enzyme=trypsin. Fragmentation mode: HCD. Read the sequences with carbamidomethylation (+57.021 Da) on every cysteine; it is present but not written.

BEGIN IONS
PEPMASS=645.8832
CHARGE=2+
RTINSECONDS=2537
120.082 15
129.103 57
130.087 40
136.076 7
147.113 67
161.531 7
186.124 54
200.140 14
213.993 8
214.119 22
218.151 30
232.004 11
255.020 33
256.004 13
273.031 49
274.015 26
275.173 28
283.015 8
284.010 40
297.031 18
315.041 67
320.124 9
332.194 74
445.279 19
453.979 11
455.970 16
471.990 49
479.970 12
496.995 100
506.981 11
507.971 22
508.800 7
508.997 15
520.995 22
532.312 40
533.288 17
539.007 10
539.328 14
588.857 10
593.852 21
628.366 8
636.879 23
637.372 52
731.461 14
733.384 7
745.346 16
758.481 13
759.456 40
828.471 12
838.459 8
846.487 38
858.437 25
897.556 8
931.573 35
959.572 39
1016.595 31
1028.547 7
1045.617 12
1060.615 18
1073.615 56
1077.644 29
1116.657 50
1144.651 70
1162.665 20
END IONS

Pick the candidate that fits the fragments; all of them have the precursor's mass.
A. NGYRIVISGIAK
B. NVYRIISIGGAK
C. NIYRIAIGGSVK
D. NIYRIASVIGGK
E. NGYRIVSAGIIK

B, peptide NVYRIISIGGAK. Matched b and y ions stand at 5 for A, 19 for B, 4 for C, 4 for D and 3 for E.

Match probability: 99%
Identified fragments: 129.103 y1-H2O, 130.087 y1-NH3, 136.076 Y immonium, 147.113 y1, 186.124 a2, 200.140 y2-H2O, 214.119 b2, 218.151 y2, 275.173 y3, 332.194 y4, 445.279 y5, 508.800 b9++, 532.312 y6, 533.288 b4, 539.328 y10++, 588.857 y11++, 628.366 b5-H2O, 636.879 precursor-H2O++, 637.372 precursor-NH3++, 731.461 a6, 758.481 y8, 759.456 b6, 828.471 b7-H2O, 846.487 b7, 897.556 y9-NH3, 931.573 a8, 959.572 b8, 1016.595 b9, 1045.617 a10, 1060.615 y10-NH3, 1073.615 b10, 1077.644 y10, 1116.657 a11, 1144.651 b11